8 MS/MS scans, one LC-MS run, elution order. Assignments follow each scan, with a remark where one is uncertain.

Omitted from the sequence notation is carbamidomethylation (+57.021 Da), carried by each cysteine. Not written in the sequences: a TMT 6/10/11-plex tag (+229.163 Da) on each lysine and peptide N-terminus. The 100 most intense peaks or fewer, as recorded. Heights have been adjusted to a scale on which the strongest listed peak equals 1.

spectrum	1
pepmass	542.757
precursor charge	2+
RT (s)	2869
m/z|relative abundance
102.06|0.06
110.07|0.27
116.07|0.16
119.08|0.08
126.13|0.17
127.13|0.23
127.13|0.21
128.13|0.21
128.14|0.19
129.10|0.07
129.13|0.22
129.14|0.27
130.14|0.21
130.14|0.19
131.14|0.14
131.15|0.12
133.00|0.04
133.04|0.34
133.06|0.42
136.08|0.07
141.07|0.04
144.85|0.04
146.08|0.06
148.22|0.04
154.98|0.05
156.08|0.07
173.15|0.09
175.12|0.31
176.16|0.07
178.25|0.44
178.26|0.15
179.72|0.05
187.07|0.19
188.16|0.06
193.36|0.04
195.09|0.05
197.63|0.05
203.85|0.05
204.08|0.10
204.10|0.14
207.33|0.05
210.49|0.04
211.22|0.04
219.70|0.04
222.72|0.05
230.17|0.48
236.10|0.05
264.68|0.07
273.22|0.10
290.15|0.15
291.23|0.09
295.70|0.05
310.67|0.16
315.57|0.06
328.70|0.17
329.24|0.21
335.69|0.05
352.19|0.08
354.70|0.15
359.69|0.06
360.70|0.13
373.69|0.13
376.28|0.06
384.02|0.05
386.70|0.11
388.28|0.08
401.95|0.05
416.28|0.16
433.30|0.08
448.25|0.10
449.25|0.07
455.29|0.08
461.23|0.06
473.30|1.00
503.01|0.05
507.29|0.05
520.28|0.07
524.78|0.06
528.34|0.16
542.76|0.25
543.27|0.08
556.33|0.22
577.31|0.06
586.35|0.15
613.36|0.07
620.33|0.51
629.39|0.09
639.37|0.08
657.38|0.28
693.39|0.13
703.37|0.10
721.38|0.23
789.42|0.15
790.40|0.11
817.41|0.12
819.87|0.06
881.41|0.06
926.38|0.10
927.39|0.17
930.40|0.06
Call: VSGM(+15.99)TCAN, near certain, 99%
Fragment assignments: 473.30 b3 | 620.33 b4 | 230.17 tag ion | 133.06 y1 | 133.04 Imm-C(cam) | 657.38 b5-CH4SO | 129.14 reporter | 721.38 b5 | 127.13 reporter | 129.13 reporter | 556.33 b4-CH4SO | 127.13 reporter | 128.13 reporter | 329.24 b1 | 130.14 reporter | 130.14 reporter | 187.07 y2-NH3 | 128.14 reporter | 126.13 reporter | 416.28 b2 | 204.10 y2 | 131.14 reporter | 693.39 a5 | 131.15 reporter | 817.41 b6-CH4SO | 703.37 b5-H2O | 455.29 b3-H2O | 388.28 a2 | 881.41 b6

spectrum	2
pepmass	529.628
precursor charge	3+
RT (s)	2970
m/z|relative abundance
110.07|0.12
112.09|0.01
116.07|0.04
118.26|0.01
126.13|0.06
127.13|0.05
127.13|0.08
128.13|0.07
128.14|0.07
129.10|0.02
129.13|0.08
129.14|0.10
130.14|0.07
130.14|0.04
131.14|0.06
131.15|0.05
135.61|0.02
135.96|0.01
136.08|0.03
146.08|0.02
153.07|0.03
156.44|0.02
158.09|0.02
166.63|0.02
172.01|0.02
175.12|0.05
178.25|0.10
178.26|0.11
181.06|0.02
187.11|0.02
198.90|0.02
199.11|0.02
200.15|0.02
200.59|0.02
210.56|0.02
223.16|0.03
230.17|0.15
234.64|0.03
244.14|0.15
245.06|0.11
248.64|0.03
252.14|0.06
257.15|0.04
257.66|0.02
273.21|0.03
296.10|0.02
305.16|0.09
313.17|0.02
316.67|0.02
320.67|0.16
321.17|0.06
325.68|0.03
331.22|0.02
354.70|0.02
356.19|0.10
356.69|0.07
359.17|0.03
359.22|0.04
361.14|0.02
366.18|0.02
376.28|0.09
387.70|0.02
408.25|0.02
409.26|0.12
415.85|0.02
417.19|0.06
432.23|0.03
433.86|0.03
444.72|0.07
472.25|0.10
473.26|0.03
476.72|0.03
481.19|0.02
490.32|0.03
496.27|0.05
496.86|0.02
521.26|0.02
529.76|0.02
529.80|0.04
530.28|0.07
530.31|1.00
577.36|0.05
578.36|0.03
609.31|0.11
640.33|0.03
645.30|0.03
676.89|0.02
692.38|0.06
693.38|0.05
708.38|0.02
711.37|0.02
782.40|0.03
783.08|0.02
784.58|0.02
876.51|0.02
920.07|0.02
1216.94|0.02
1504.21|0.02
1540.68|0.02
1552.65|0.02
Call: unassigned

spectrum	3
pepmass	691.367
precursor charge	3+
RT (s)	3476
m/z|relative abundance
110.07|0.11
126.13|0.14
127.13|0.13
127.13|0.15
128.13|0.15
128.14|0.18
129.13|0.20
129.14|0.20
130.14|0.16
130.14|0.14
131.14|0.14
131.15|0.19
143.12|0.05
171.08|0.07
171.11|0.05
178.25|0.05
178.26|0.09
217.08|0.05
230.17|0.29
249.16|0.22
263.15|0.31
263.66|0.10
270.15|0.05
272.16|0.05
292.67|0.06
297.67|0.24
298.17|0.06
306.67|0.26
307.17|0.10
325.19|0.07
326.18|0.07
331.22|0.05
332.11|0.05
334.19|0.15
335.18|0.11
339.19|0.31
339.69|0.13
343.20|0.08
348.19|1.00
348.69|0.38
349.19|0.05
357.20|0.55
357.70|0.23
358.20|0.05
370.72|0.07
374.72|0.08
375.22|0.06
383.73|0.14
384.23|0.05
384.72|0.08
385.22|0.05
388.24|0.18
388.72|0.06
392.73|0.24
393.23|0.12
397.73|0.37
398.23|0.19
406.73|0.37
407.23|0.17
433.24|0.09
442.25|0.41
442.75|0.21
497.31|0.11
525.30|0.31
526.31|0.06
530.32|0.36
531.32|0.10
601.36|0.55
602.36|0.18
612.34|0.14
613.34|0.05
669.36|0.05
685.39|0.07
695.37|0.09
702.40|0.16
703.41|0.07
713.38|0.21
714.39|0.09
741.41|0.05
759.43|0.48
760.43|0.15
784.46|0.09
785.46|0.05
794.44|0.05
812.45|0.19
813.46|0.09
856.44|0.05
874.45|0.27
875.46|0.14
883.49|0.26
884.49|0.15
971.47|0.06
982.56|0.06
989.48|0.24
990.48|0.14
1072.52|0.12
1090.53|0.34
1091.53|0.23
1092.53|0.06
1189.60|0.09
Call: TGHSTVAVTDDGTAN(-17.03)GK, likely, 75%
Fragment assignments: 348.19 b5-H2O 2+ | 357.20 b5 2+ | 601.36 y4 | 759.43 y6 | 442.25 b7 2+ | 348.69 b5-H2O 2+ 13C | 406.73 b6 2+ | 397.73 b6-H2O 2+ | 530.32 y3 | 1090.53 y9 | 263.15 b3 2+ | 525.30 b3 | 230.17 tag ion | 874.45 y7 | 883.49 b7 | 306.67 b4 2+ | 989.48 y8 | 297.67 b4-H2O 2+ | 357.70 b5 2+ 13C | 1091.53 y9 13C | 713.38 b5 | 442.75 b7 2+ 13C | 129.14 reporter | 129.13 reporter | 812.45 b6 | 398.23 b6-H2O 2+ 13C | 131.15 reporter | 128.14 reporter | 602.36 y4 13C | 388.24 b2 | 407.23 b6 2+ 13C | 702.40 y5 | 130.14 reporter | 760.43 y6 13C | 128.13 reporter | 884.49 b7 13C | 127.13 reporter | 130.14 reporter | 131.14 reporter | 990.48 y8 13C | 612.34 b4 | 126.13 reporter | 875.46 y7 13C | 127.13 reporter | 1072.52 y9-H2O | 110.07 Imm-H | 497.31 a3 | 307.17 b4 2+ 13C | 531.32 y3 13C | 263.66 b3 2+ 13C | 714.39 b5 13C | 433.24 b7-H2O 2+ | 784.46 a6 | 813.46 b6 13C | 695.37 b5-H2O | 1189.60 y10 | 685.39 a5 | 703.41 y5 13C | 1092.53 y9 13C2 | 526.31 b3 13C | 982.56 b8 | 298.17 b4-H2O 2+ 13C | 971.47 y8-H2O | 741.41 y6-H2O | 331.22 b1 | 349.19 b5-H2O 2+ 13C2 | 217.08 internal-TD | 785.46 a6 13C | 171.11 internal-VA | 332.11 internal-TDD | 272.16 internal-TVA | 613.34 b4 13C | 856.44 y7-H2O | 143.12 internal-VA-CO | 358.20 b5 2+ 13C2 | 794.44 b6-H2O

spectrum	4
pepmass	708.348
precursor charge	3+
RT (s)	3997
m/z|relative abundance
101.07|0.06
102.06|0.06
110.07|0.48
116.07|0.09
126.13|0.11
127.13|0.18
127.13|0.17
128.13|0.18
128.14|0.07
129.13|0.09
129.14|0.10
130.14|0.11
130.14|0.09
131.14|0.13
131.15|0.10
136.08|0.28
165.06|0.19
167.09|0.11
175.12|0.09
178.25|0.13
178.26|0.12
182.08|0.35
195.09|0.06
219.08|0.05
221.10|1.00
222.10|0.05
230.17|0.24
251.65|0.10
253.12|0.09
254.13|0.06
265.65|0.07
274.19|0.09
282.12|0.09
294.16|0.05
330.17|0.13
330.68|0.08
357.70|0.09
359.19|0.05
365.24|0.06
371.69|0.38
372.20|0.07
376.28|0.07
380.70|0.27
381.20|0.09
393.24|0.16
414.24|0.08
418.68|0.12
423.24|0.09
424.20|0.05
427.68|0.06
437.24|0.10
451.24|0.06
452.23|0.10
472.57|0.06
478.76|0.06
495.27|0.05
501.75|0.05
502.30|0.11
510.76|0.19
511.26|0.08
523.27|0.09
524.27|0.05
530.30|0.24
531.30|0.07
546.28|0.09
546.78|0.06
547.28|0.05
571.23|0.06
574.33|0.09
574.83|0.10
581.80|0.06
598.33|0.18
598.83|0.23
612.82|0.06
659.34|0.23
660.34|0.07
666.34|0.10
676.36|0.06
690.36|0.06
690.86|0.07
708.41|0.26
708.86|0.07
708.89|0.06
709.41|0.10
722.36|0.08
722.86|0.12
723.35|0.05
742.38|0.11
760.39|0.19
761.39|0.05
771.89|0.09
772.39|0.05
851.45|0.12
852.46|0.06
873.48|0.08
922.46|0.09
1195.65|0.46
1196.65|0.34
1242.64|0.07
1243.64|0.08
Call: YHETIM(+15.99)AASGHVAEQAY, near certain, 99%
Fragment assignments: 110.07 Imm-H | 371.69 b4-H2O 2+ | 182.08 y1 | 136.08 Imm-Y | 380.70 b4 2+ | 530.30 b2 | 230.17 tag ion | 659.34 b3 | 510.76 b6 2+ | 760.39 b4 | 127.13 reporter | 128.13 reporter | 127.13 reporter | 393.24 b1 | 330.17 b3 2+ | 131.14 reporter | 722.86 b11 2+ 13C | 742.38 b4-H2O | 130.14 reporter | 502.30 a2 | 126.13 reporter | 131.15 reporter | 129.14 reporter | 437.24 b5 2+ | 130.14 reporter | 546.28 b7 2+ | 129.13 reporter | 381.20 b4 2+ 13C | 253.12 y2 | 282.12 internal-SGH | 771.89 b12 2+ | 511.26 b6 2+ 13C | 330.68 b3 2+ 13C | 873.48 b5 | 722.36 b11 2+ | 1243.64 b10-CH4SO 13C | 372.20 b4-H2O 2+ 13C | 1242.64 b10-CH4SO | 660.34 b3 13C | 265.65 b2 2+ | 128.14 reporter | 531.30 b2 13C | 365.24 a1 | 546.78 b7 2+ 13C | 581.80 b8 2+ | 101.07 Imm-Q | 102.06 Imm-E | 772.39 b12 2+ 13C | 547.28 b7 2+ 13C2 | 501.75 b6-H2O 2+ | 761.39 b4 13C | 294.16 internal-GHV

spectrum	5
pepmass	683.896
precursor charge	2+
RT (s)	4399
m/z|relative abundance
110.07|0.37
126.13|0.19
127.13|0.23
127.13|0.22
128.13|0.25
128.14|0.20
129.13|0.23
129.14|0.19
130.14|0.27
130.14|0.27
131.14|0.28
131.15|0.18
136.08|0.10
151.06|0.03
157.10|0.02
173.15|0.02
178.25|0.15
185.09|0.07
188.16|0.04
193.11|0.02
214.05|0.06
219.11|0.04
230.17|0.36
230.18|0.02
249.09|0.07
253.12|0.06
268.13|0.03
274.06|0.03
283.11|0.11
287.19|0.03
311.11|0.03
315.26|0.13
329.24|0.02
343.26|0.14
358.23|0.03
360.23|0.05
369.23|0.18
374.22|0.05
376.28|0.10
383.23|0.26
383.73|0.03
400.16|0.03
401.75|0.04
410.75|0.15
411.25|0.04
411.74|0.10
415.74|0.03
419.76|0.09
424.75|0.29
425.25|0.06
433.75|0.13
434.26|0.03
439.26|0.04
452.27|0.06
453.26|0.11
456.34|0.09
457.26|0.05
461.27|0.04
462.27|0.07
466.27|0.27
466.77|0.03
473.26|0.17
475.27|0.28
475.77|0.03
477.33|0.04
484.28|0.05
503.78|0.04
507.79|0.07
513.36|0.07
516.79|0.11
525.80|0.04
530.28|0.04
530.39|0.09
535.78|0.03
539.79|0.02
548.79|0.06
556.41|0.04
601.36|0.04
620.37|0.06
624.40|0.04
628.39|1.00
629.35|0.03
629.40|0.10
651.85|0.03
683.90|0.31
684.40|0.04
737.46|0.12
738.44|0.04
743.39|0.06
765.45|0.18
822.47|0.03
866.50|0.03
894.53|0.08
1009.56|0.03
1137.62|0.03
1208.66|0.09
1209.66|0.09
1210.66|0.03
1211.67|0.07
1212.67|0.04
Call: GADGVNFTK, very likely, 90%
Fragment assignments: 230.17 tag ion | 683.90 precursor 2+ | 131.14 reporter | 130.14 reporter | 130.14 reporter | 128.13 reporter | 127.13 reporter | 129.13 reporter | 127.13 reporter | 128.14 reporter | 129.14 reporter | 126.13 reporter | 131.15 reporter | 473.26 b3 | 376.28 y1 | 894.53 y6 | 743.39 b6 | 601.36 a5 | 684.40 precursor 2+ 13C | 477.33 y2 | 624.40 y3 | 530.28 b4 | 738.44 y4 | 629.35 b5 | 287.19 b1 | 1009.56 y7 | 358.23 b2

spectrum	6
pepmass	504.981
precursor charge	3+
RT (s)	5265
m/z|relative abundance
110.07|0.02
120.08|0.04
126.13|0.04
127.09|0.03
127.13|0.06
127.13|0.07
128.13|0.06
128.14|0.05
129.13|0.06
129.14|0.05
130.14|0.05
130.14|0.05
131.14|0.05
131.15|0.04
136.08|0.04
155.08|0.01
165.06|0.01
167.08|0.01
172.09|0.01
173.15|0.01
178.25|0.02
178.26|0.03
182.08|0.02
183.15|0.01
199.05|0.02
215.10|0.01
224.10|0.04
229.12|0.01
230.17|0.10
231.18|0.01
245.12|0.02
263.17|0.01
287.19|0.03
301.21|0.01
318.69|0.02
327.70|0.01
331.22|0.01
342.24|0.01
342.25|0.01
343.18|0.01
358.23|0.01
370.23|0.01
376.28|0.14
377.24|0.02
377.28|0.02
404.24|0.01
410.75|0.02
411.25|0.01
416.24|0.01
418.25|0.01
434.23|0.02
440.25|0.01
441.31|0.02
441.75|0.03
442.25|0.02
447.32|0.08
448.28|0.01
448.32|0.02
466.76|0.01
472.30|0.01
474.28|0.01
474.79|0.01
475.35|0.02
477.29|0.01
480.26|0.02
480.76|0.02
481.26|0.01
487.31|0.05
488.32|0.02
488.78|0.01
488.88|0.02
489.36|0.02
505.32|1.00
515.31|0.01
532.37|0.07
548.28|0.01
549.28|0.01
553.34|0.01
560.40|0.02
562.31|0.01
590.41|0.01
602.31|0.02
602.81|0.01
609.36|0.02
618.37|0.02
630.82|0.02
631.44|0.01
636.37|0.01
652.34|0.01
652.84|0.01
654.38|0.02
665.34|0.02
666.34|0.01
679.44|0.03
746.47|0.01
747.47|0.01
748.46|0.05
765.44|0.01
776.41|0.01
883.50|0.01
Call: H(+15.99)GLTIDALAK, likely, 75%
Fragment assignments: 376.28 y1 | 230.17 tag ion | 447.32 y2 | 127.13 reporter | 128.13 reporter | 129.13 reporter | 127.13 reporter | 128.14 reporter | 130.14 reporter | 129.14 reporter | 130.14 reporter | 131.14 reporter | 131.15 reporter | 126.13 reporter | 441.75 b6 2+ | 110.07 Imm-H | 560.40 y3 | 318.69 b4-H2O 2+ | 654.38 b4 | 442.25 b6 2+ 13C | 448.32 y2 13C | 377.28 y1 13C | 327.70 b4 2+ | 746.47 y5 | 636.37 b4-H2O | 553.34 b3 | 440.25 b2 | 631.44 y4 | 747.47 y5 13C | 231.18 tag ion 13C

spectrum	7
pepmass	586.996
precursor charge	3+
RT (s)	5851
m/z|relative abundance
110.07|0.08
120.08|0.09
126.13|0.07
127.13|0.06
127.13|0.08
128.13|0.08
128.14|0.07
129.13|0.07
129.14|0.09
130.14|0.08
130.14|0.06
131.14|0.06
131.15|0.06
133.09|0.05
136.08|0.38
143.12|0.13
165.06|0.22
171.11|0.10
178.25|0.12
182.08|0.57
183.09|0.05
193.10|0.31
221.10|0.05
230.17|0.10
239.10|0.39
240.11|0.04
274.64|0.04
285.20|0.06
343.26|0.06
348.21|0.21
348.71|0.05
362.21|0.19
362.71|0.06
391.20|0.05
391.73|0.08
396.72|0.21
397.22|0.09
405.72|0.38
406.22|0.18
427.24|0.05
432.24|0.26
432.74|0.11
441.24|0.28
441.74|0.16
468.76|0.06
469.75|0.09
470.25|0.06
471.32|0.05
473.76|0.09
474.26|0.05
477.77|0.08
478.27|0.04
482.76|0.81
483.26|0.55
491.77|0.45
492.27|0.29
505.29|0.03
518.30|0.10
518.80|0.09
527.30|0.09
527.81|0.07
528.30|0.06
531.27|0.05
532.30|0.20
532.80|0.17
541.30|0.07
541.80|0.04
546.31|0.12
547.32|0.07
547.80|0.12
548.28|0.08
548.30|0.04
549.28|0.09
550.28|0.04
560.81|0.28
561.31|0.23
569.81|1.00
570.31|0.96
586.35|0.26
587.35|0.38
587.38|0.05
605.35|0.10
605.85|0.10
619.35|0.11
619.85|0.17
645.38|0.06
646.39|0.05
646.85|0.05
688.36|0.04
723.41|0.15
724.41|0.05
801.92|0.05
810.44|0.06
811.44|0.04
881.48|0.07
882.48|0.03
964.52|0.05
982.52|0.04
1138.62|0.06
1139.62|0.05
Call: LQDHSATVGVIGLGY, near certain, 99%
Fragment assignments: 569.81 b9 2+ | 570.31 b9 2+ 13C | 482.76 b7-H2O 2+ | 182.08 y1 | 483.26 b7-H2O 2+ 13C | 491.77 b7 2+ | 239.10 y2 | 136.08 Imm-Y | 405.72 b5 2+ | 492.27 b7 2+ 13C | 441.24 b6 2+ | 560.81 b9-H2O 2+ | 432.24 b6-H2O 2+ | 561.31 b9-H2O 2+ 13C | 396.72 b5-H2O 2+ | 532.30 b8-H2O 2+ | 362.21 b4 2+ | 406.22 b5 2+ 13C | 619.85 b10 2+ 13C | 532.80 b8-H2O 2+ 13C | 441.74 b6 2+ 13C | 723.41 b4 | 143.12 internal-IG-CO | 619.35 b10 2+ | 432.74 b6-H2O 2+ 13C | 171.11 internal-IG | 230.17 tag ion | 397.22 b5-H2O 2+ 13C | 129.14 reporter | 110.07 Imm-H | 127.13 reporter | 128.13 reporter | 130.14 reporter | 129.13 reporter | 128.14 reporter | 881.48 b6 | 126.13 reporter | 541.30 b8 2+ | 130.14 reporter | 131.14 reporter | 131.15 reporter | 362.71 b4 2+ 13C | 810.44 b5 | 343.26 b1 | 1138.62 b9 | 127.13 reporter | 1139.62 b9 13C | 471.32 b2 | 724.41 b4 13C | 221.10 y2-H2O | 964.52 b7-H2O | 183.09 y1 13C | 391.20 y4-H2O | 541.80 b8 2+ 13C | 811.44 b5 13C | 982.52 b7 | 240.11 y2 13C | 882.48 b6 13C

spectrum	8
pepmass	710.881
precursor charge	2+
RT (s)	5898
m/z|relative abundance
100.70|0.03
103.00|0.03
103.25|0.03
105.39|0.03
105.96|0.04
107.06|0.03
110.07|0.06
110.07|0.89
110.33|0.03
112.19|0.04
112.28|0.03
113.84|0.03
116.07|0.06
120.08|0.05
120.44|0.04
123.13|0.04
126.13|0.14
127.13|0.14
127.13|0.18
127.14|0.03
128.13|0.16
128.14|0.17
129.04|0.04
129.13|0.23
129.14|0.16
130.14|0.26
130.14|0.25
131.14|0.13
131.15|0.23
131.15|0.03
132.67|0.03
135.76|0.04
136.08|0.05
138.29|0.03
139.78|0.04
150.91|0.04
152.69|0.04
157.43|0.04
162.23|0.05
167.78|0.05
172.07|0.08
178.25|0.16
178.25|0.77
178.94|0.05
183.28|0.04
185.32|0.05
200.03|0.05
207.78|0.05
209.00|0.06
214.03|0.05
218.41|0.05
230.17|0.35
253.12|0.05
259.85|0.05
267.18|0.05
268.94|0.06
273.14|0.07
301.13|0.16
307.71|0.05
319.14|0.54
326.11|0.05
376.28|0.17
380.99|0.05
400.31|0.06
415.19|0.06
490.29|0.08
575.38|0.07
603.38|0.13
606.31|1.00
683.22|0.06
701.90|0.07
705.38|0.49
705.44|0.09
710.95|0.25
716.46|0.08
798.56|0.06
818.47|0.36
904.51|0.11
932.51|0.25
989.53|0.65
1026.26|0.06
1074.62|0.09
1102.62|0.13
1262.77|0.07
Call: GFGDVINGIHY, near certain, 98%
Fragment assignments: 606.31 b4 | 110.07 Imm-H | 989.53 b8 | 319.14 y2 | 705.38 b5 | 818.47 b6 | 230.17 tag ion | 130.14 reporter | 932.51 b7 | 130.14 reporter | 129.13 reporter | 131.15 reporter | 127.13 reporter | 128.14 reporter | 129.14 reporter | 301.13 y2-H2O | 128.13 reporter | 127.13 reporter | 126.13 reporter | 1102.62 b9 | 131.14 reporter | 904.51 a7 | 1074.62 a9 | 172.07 internal-NG | 120.08 Imm-F | 136.08 Imm-Y | 127.14 reporter | 131.15 reporter

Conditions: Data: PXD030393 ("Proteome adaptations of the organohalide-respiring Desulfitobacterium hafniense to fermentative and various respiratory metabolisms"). The sample was prepared from Desulfitobacterium hafniense DCB-2. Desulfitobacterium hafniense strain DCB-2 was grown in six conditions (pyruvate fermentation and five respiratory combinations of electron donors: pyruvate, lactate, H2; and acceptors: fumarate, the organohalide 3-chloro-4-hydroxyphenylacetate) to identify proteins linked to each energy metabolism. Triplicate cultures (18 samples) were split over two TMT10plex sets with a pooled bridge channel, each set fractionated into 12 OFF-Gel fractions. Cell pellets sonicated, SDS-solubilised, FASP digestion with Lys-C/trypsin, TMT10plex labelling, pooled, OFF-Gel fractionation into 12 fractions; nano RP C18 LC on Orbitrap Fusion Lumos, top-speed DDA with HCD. Recorded for this sample: strain: DCB-2; material: cells; extract: OFF-Gel peptide fraction; fraction: 04. Peptides were generated by digestion with trypsin. Fragmentation was carried out by HCD, with Orbitrap Fusion Lumos as the instrument.